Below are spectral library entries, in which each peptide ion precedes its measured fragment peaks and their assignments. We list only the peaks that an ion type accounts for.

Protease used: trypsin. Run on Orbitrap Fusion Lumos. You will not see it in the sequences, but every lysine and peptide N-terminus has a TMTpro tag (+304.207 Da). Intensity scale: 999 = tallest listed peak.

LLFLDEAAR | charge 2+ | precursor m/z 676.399
158.09=76 y1-NH3,
175.12=279 y1,
229.13=78 y2-NH3,
300.17=59 y3-NH3,
305.21=88 cleaved tag,
316.11=67 int(DEA),
317.19=352 y3,
376.19=42 int(FLD),
390.30=166 a1,
418.30=353 b1,
428.22=62 y4-H2O,
446.23=999 y4,
531.38=309 b2,
561.26=44 y5,
667.39=47 p-H2O++,
674.34=60 y6,
678.45=349 b3,
791.53=134 b4,
821.41=124 y7,
906.56=341 b5,
934.50=254 y8,
1035.60=139 b6
P(correct): 99%

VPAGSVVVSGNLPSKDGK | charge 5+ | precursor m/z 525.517
226.12=36 int(PAG),
259.10=39 int(SGN),
305.21=84 cleaved tag,
404.28=283 b1,
413.92=161 y6+++,
451.32=999 y1,
508.34=159 y2,
571.85=163 y5++,
572.37=54 b3,
620.38=474 y6++,
623.37=53 y3,
629.40=70 b4,
698.41=159 b5-H2O,
716.43=124 b5,
797.48=50 b6-H2O,
815.49=113 b6,
1078.62=65 b17-NH3++
P(correct): 99%

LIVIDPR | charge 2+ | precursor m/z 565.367
175.12=113 y1,
254.16=22 y2-H2O,
255.14=65 y2-NH3,
272.17=999 y2,
305.21=38 cleaved tag,
390.30=44 a1,
418.30=160 b1,
503.38=12 a2,
531.38=130 b2,
602.46=11 a3,
630.45=90 b3,
743.53=37 b4,
858.56=257 b5
P(correct): 98%

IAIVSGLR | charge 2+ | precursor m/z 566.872
175.12=185 y1,
271.18=25 y2-NH3,
305.21=181 cleaved tag,
328.20=67 y3-NH3,
345.22=40 y3,
390.30=117 a1,
415.23=82 y4-NH3,
418.30=432 b1,
432.25=55 y4,
489.33=999 b2,
514.30=30 y5-NH3,
531.32=57 y5,
557.87=48 p-H2O++,
602.42=233 b3,
644.41=39 y6,
701.49=109 b4,
715.45=511 y7,
788.52=46 b5,
827.53=36 b6-H2O,
845.54=95 b6
P(correct): 99%

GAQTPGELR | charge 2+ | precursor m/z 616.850
175.12=423 y1,
256.13=46 int(TPG),
271.18=134 y2-NH3,
284.12=225 int(PGE),
288.20=999 y2,
305.21=46 cleaved tag,
362.24=135 b1,
397.21=99 int(PGEL),
433.27=173 b2,
533.34=57 a3,
554.29=461 y5-NH3,
561.33=442 b3,
571.32=459 y5,
607.84=116 p-H2O++,
634.39=139 a4,
644.37=100 b4-H2O,
655.34=62 y6-NH3,
662.38=733 b4,
672.37=122 y6,
800.43=91 y7,
816.45=113 b6,
871.46=123 y8,
917.50=118 a7,
927.49=37 b7-H2O,
945.50=472 b7
P(correct): 99%